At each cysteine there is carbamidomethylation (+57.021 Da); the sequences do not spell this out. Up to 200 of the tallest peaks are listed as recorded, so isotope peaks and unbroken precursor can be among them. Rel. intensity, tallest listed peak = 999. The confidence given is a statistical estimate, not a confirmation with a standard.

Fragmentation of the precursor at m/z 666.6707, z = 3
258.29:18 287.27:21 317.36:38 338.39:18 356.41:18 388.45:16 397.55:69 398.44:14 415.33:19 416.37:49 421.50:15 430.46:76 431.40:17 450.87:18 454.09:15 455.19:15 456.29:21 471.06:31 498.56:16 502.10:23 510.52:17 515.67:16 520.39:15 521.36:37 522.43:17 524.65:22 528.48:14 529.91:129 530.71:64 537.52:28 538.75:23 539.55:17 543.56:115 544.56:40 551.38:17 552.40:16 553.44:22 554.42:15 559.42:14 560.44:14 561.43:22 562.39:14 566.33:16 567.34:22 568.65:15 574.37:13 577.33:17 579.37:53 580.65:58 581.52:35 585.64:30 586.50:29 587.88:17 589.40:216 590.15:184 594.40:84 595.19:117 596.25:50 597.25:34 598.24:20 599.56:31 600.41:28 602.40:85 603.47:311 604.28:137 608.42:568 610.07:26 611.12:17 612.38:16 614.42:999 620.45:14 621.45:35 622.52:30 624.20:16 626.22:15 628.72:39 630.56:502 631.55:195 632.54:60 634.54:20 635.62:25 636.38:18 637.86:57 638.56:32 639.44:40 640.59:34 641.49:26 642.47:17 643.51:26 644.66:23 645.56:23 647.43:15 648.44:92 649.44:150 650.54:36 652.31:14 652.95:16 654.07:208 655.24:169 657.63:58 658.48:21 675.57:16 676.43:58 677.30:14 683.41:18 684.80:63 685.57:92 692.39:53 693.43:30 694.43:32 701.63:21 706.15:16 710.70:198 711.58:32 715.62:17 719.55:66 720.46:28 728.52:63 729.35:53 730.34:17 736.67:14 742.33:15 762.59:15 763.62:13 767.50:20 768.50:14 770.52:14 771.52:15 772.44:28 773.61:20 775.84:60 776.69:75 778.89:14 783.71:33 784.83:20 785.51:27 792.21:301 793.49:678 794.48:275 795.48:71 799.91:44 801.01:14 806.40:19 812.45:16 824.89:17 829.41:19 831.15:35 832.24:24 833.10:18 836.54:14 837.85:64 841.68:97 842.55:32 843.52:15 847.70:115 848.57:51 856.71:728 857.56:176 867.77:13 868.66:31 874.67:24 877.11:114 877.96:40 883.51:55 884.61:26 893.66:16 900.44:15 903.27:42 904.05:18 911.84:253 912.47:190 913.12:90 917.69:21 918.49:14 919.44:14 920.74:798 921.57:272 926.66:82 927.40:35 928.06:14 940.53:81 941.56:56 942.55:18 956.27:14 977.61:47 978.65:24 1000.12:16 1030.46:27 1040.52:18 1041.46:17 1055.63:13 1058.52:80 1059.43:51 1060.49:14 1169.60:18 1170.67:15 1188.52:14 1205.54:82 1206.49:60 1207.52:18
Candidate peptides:
1. SAQEYLHNDFYSLLAVK, 99%
Modified residues: none | Chemical formula: C92H136N22O28 | Theoretical neutral mass: 1996.9894 Da | Mass error: +0.4 ppm | Intensity explained: 50% | Protein match: Small ribosomal subunit protein uS9c (rps9, O20029) | Protein positions: 33-49 | Precursor neutral mass: 1996.990 Da | Stretches of unproven order: S1-A2, H7-D9
Fragment assignments:
ion	m/z
y15+++	614.42
y15++	920.74
y14++	856.71
y7	793.49
y6	630.56
b10++	603.47
y13++	792.21
y7 isotope	794.48
y11++	654.07
y12++	710.70
y6 isotope	631.55
b9++	529.91
y14-H2O++	847.70
y5	543.56
b15++	877.11
b14++	841.68
b10-H2O++	594.40
b10	1205.54
b16++	926.66
y8	940.53
b9	1058.52
y4	430.46
b10 isotope	1206.49
y8 isotope	941.56
b5	579.37
b6	692.39
b9 isotope	1059.43
b4	416.37
y5 isotope	544.56
y3	317.36
b6 isotope	693.43
b3	287.27
y4 isotope	431.40

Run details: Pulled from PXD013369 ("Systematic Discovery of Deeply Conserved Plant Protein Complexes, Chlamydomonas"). Organism(s): Chlamydomonas reinhardtii. The enzyme used for digestion was trypsin. Precursors were fragmented using CID. Fragment tolerance: 0.5 m/z.